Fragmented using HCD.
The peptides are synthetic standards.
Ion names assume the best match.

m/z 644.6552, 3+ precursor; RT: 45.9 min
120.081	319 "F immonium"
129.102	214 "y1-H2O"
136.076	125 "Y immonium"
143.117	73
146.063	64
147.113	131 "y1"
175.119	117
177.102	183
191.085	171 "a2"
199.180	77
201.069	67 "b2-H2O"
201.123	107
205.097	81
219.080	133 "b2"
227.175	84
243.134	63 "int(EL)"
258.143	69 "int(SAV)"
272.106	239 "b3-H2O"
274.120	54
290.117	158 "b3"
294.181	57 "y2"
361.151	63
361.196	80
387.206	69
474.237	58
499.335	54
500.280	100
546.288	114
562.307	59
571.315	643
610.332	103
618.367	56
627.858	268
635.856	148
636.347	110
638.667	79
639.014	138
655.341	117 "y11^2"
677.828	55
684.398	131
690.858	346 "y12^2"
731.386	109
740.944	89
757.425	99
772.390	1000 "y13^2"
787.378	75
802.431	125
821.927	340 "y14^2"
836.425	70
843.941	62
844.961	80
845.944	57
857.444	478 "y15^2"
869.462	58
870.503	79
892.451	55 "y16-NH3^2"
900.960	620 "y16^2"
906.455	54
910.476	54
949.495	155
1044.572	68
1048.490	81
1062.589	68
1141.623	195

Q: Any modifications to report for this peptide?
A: Negative.

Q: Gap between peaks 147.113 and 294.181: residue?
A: Subtraction gives 147.068, which matches the residue mass of phenylalanine (F) (147.068).

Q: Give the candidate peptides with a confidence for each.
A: MSAVYAELESRLNSSFK
Probability correct: 0.99

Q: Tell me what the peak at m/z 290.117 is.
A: m/z: 290.117 | Ion: b3 | Description: the first 3 residues (MSA), charge 1+

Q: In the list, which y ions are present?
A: y1, y2, y11, y12, y13, y14, y15 and y16.

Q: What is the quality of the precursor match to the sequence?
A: Theoretical m/z 644.6559; mass error -1.1 ppm.